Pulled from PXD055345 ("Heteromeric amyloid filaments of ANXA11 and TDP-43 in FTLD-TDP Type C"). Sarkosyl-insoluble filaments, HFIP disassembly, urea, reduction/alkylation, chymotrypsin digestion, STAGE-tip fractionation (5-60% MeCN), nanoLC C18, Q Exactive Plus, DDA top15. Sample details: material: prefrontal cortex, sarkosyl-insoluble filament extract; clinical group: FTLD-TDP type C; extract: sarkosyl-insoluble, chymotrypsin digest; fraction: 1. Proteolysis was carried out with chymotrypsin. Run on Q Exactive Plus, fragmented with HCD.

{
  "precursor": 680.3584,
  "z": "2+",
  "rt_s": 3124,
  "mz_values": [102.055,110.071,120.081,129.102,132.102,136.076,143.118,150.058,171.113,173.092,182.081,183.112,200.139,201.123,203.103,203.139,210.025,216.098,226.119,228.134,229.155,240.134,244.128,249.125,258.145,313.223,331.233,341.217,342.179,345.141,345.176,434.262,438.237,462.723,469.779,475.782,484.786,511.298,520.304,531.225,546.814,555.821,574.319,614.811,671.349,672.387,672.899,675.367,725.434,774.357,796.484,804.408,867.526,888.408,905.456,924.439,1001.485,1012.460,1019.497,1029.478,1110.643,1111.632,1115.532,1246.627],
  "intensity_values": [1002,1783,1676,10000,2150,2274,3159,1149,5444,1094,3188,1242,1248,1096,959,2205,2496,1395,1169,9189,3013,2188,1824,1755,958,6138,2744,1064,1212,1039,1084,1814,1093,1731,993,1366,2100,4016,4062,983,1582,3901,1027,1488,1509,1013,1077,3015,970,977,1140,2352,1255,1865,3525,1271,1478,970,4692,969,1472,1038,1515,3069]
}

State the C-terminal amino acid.
L/I (leucine or isoleucine).

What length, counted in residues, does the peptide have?
13 residues long.

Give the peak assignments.
- imm E, 102.055
- y1, 132.102
- a2, 143.118
- b2, 171.113
- a3, 200.139
- y2, 203.139
- b3, 228.134
- y3-H2O, 313.223
- y3, 331.233
- b4, 341.217
- int(GGLN), 342.179
- int(NTE), 345.141
- b5-NH3, 438.237
- y5, 574.319
- b12^2, 614.811
- p-H2O^2, 671.349
- y6, 675.367
- y7, 804.408
- y8, 905.456
- y9-H2O, 1001.485
- b10-NH3, 1012.460
- y9, 1019.497
- b10, 1029.478
- y12, 1246.627

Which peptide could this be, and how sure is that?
{"IGGLNTETNEKAL": "99%"}